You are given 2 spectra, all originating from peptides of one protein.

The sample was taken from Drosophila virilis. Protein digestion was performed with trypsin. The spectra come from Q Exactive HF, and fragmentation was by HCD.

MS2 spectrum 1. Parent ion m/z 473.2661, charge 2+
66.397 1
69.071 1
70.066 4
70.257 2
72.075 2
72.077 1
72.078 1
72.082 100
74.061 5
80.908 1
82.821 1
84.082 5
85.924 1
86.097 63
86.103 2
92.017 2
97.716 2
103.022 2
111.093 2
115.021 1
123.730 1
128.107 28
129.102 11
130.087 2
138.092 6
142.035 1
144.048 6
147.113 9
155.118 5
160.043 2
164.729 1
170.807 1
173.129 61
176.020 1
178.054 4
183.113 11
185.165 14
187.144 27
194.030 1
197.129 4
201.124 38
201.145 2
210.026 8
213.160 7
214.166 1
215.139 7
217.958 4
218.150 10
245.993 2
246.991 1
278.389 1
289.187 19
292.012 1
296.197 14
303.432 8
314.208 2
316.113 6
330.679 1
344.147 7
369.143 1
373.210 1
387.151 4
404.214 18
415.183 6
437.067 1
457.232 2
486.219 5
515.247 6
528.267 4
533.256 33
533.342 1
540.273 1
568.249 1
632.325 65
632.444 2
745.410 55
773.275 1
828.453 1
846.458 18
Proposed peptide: VTIVEDAAK
Probability: 99%
Other contenders: none in contention
Labelled peaks: 147.11 y1, 218.15 y2, 289.19 y3, 404.21 y4, 533.26 y5, 632.33 y6, 745.41 y7, 373.21 y7^2, 846.46 y8, 201.12 b2, 314.21 b3, 129.10 y1-18, 130.09 y1-17, 515.25 y5-18, 828.45 y8-18, 183.11 b2-18, 296.20 b3-18, 173.13 a2, 185.17 internal IV-28, 187.14 internal TI-28, 197.13 internal TI-18, 213.16 internal IV, 215.14 internal TI, 316.11 internal EDA, 344.15 internal VED, 387.15 internal EDAA, 415.18 internal VEDA, 457.23 internal IVED, 72.08 imm(V), 74.06 imm(T), 84.08 imm(K-17), 86.10 imm(L/I)

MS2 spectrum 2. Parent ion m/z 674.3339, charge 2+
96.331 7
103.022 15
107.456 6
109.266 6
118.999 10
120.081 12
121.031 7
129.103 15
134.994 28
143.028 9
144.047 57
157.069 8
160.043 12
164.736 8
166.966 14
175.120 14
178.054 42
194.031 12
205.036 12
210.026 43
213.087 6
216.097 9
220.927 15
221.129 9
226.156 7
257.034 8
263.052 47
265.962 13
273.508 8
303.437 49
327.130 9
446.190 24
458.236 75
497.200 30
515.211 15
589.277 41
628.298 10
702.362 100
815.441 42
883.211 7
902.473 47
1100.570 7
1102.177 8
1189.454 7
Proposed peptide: [Acetyl]-STNTSIIMPGER
Probability: 99%
Other contenders: none in contention
Labelled peaks: 175.12 y1, 458.24 y4, 589.28 y5, 702.36 y6, 815.44 y7, 902.47 y8, 446.19 b4, 213.09 b2-18, 327.13 b3-18, 515.21 b5-18, 628.30 b6-18, 216.10 internal TN

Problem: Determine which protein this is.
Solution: Exosome complex component RRP40 (Dvir\GJ22758, B4LVK2).

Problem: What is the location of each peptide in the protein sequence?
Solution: STNTSIIMPGER (2-13), VTIVEDAAK (14-22).

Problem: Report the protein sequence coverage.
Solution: 21 of 232 residues, which is 9%.